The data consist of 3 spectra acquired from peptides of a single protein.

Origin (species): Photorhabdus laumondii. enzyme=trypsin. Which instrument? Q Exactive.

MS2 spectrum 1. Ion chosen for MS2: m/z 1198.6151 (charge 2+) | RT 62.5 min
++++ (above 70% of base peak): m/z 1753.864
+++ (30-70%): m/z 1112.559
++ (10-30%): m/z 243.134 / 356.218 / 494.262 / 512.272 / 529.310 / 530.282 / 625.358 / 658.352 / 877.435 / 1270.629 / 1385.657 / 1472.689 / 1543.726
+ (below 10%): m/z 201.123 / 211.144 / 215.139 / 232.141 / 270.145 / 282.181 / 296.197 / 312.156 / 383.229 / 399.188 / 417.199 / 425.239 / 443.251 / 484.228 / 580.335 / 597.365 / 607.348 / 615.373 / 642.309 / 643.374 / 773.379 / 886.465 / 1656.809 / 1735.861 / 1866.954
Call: LEISSLPLASDASPELDEPSLGR - 0.99
Annotation: 232.14 is y2; 529.31 is y5; 658.35 is y6; 773.38 is y7; 886.47 is y8; 1112.56 is y10; 1270.63 is y12; 1385.66 is y13; 1472.69 is y14; 1543.73 is y15; 1656.81 is y16; 1753.86 is y17; 877.44 is y17++; 1866.95 is y18; 243.13 is b2; 356.22 is b3; 443.25 is b4; 530.28 is b5; 1735.86 is y17-H2O; 425.24 is b4-H2O; 512.27 is b5-H2O; 625.36 is b6-H2O; 215.14 is a2; 201.12 is internal IS; 211.14 is internal LP; 282.18 is internal PLA; 417.20 is internal EISS

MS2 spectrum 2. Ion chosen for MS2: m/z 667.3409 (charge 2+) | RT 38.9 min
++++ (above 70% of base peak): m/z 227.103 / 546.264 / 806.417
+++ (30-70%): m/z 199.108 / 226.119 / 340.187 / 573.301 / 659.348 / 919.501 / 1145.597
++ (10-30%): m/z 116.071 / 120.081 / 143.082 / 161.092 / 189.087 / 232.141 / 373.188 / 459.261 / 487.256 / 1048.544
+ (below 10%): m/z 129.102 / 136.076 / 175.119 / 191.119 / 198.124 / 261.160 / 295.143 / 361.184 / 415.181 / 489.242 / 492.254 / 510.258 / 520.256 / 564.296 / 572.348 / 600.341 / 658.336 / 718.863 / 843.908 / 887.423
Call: STPELFIGQEGR - 0.99
Annotation: 175.12 is y1; 232.14 is y2; 361.18 is y3; 489.24 is y4; 546.26 is y5; 659.35 is y6; 806.42 is y7; 919.50 is y8; 1048.54 is y9; 1145.60 is y10; 573.30 is y10++; 189.09 is b2; 415.18 is b4; 564.30 is y10-H2O++; 510.26 is b5-H2O; 161.09 is a2; 658.34 is p-H2O++; 199.11 is internal TP; 227.10 is internal PE; 261.16 is internal LF; 340.19 is internal PEL; 487.26 is internal PELF; 600.34 is internal PELFI; 120.08 is immonium F

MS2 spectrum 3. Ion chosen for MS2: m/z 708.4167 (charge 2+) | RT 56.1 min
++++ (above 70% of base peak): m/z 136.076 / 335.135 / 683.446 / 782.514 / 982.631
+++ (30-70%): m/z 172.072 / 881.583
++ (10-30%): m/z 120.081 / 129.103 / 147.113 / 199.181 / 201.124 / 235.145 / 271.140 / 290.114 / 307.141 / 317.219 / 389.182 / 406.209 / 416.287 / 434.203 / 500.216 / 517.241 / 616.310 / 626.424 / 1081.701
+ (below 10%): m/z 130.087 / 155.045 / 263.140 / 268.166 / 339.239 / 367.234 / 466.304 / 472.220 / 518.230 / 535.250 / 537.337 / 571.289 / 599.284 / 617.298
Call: GNYVTVVGPIVGLK - 0.99
Annotation: 147.11 is y1; 317.22 is y3; 416.29 is y4; 626.42 is y6; 683.45 is y7; 782.51 is y8; 881.58 is y9; 982.63 is y10; 1081.70 is y11; 172.07 is b2; 335.14 is b3; 434.20 is b4; 535.25 is b5; 129.10 is y1-H2O; 130.09 is y1-NH3; 155.05 is b2-NH3; 517.24 is b5-H2O; 518.23 is b5-NH3; 616.31 is b6-H2O; 617.30 is b6-NH3; 307.14 is a3; 406.21 is a4; 201.12 is internal VT; 235.15 is internal YV-CO; 263.14 is internal YV; 268.17 is internal GPI; 367.23 is internal VGPI; 136.08 is immonium Y

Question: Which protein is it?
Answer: Slp family lipoprotein (GPY51_06350, A0A6L9JP30).

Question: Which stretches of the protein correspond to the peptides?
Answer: STPELFIGQEGR (48-59), LEISSLPLASDASPELDEPSLGR (76-98), GNYVTVVGPIVGLK (114-127).

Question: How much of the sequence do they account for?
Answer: Sequence coverage is 26% (49 of 192 residues).